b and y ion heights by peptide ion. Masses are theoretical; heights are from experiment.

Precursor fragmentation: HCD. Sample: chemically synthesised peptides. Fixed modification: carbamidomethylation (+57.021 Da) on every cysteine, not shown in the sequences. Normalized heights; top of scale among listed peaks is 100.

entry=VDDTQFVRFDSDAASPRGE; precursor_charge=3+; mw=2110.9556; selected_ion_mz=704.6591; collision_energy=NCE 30
181.095   1 y3(2+)
215.103   54 b2
229.622   3 y4(2+)
273.138   3 y5(2+)
330.130   33 b3
431.177   18 b4
458.236   31 y4
481.241   3 b8(2+)
545.268   47 y5
559.236   8 b5
612.288   3 b10(2+)
616.305   54 y6
654.302   52 y12(2+)
655.804   3 b11(2+)
687.342   49 y7
703.837   53 y13(2+)
706.304   8 b6
713.318   5 b12(2+)
748.836   1 b13(2+)
777.371   100 y14(2+)
784.355   2 b14(2+)
802.369   15 y8
841.400   57 y15(2+)
889.401   26 y9
891.924   46 y16(2+)
949.437   81 y17(2+)
961.474   4 b8
1004.428   5 y10
1006.951   75 y18(2+)
1151.496   5 y11
1223.569   3 b10
1310.601   2 b11
1425.628   2 b12
$$$$

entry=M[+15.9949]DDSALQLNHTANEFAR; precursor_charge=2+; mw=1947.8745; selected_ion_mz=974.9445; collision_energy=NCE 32
175.119   16 y1
263.070   14 b2
378.097   17 b3
465.129   17 b4
536.166   12 b5
636.310   17 y5
649.250   15 b6
707.347   52 y6
742.884   13 y13(2+)
786.400   25 y14(2+)
808.395   67 y7
843.913   30 y15(2+)
945.454   59 y8
1059.497   100 y9
1172.581   85 y10
1300.639   57 y11
1413.723   42 y12
$$$$

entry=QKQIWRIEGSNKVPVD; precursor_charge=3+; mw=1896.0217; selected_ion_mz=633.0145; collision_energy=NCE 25
330.166   100 y3
607.330   15 y11(2+)
700.370   23 y12(2+)
734.905   15 b12(2+)
756.912   23 y13(2+)
784.439   62 b13(2+)
820.941   46 y14(2+)
$$$$

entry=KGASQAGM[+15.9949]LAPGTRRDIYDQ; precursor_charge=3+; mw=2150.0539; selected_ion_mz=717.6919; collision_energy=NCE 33
147.076   82 y1
186.124   43 b2
257.161   39 b3
262.103   25 y2
300.659   11 b7(2+)
344.193   14 b4
374.176   29 b8(2+)
425.167   7 y3
430.718   4 b9(2+)
472.251   14 b5
483.244   7 y7(2+)
538.251   14 y4
543.289   11 b6
562.278   4 y9(2+)
600.310   18 b7
610.805   36 y10(2+)
646.323   25 y11(2+)
702.865   25 y12(2+)
747.345   25 b8
776.383   14 y13(2+)
804.894   50 y14(2+)
807.412   11 b16(2+)
840.412   61 y15(2+)
860.429   7 b9
863.954   21 b17(2+)
904.441   21 y16(2+)
931.467   11 b10
947.957   43 y17(2+)
983.476   29 y18(2+)
1003.000   11 b19(2+)
1011.987   100 y19(2+)
$$$$

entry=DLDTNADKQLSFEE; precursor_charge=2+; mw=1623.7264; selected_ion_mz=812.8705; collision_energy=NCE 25
148.060   42 y1
229.118   72 b2
277.103   100 y2
344.145   58 b3
424.171   81 y3
445.193   42 b4
501.230   11 b9(2+)
511.203   47 y4
557.772   14 b10(2+)
559.236   17 b5
601.288   28 b11(2+)
624.288   14 y5
630.273   39 b6
739.344   14 b13(2+)
745.300   17 b7
752.346   8 y6
873.395   11 b8
880.441   14 y7
995.468   31 y8
1001.453   33 b9
1066.505   31 y9
1114.537   83 b10
1180.548   25 y10
1201.570   58 b11
1281.596   14 y11
1348.638   33 b12
1396.623   14 y12
1477.681   6 b13
$$$$

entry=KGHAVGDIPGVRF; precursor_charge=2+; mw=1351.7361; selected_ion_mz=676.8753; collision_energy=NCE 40
166.086   2 y1
186.124   7 b2
322.187   6 y2
323.183   16 b3
333.172   1 b7(2+)
394.220   17 b4
421.256   2 y3
478.277   3 y4
493.288   5 b5
575.330   36 y5
584.317   4 y11(2+)
665.337   6 b7
688.414   100 y6
778.421   3 b8
803.441   6 y7
860.462   32 y8
932.495   2 b10
959.531   39 y9
1030.568   40 y10
1031.563   14 b11
1167.627   2 y11
1224.648   5 y12
$$$$

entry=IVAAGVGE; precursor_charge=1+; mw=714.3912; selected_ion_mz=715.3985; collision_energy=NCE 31
205.082   40 y2
213.160   73 b2
284.197   97 b3
304.150   30 y3
355.234   23 b4
361.172   21 y4
412.255   100 b5
432.209   41 y5
503.246   31 y6
511.324   19 b6
$$$$

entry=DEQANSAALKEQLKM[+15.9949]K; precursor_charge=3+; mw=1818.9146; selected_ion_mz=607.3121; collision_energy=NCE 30
147.113   4 y1
245.077   54 b2
294.148   14 y2
373.135   23 b3
422.243   6 y3
444.173   8 b4
460.765   4 y7(2+)
517.307   4 y8(2+)
535.327   4 y4
552.826   12 y9(2+)
588.344   14 y10(2+)
631.860   23 y11(2+)
663.386   3 y5
688.882   55 y12(2+)
724.401   100 y13(2+)
788.430   59 y14(2+)
792.428   7 y6
920.523   6 y7
1033.607   3 y8
1104.645   3 y9
$$$$

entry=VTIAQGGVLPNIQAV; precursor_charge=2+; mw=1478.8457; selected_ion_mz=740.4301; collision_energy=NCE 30
118.086   33 y1
189.123   40 y2
201.123   24 b2
314.207   18 b3
317.182   44 y3
385.245   32 b4
430.266   9 y4
513.303   24 b5
544.309   1 y5
570.325   8 b6
627.346   27 b7
641.362   100 y6
726.414   58 b8
754.446   39 y7
839.499   68 b9
967.557   3 y10
1050.594   40 b11
1095.616   1 y11
1163.678   19 b12
$$$$

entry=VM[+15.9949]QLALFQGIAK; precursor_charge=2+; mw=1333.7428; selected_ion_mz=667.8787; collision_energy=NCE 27
147.113   9 y1
218.150   26 y2
247.111   100 b2
331.234   4 y3
375.170   74 b3
388.255   24 y4
424.255   4 y8(2+)
488.254   29 b4
516.314   20 y5
544.827   5 y10(2+)
559.291   17 b5
618.344   35 y11(2+)
663.382   52 y6
672.375   9 b6
776.466   50 y7
819.443   3 b7
847.504   99 y8
947.502   1 b8
960.588   44 y9
1004.523   3 b9
1088.646   82 y10
1117.607   2 b10
1235.682   1 y11
$$$$

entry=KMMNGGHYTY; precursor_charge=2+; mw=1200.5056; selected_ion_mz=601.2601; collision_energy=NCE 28
182.081   60 y1
260.143   9 b2
283.129   49 y2
378.668   51 b7(2+)
391.183   7 b3
446.192   38 y3
460.199   44 b8(2+)
510.723   100 b9(2+)
583.251   16 y4
619.269   9 b6
697.294   9 y6
756.328   80 b7
811.337   18 y7
919.391   47 b8
942.377   36 y8
1073.418   33 y9
$$$$

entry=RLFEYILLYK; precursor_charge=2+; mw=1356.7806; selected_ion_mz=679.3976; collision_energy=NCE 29
147.113   43 y1
310.176   78 y2
411.729   13 b6(2+)
423.260   20 y3
468.271   14 b7(2+)
524.813   4 b8(2+)
536.344   10 y4
546.303   8 b4
709.367   20 b5
812.492   3 y6
822.451   57 b6
935.535   87 b7
1048.619   100 b8
1088.603   2 y8
1201.687   1 y9
1211.682   35 b9
$$$$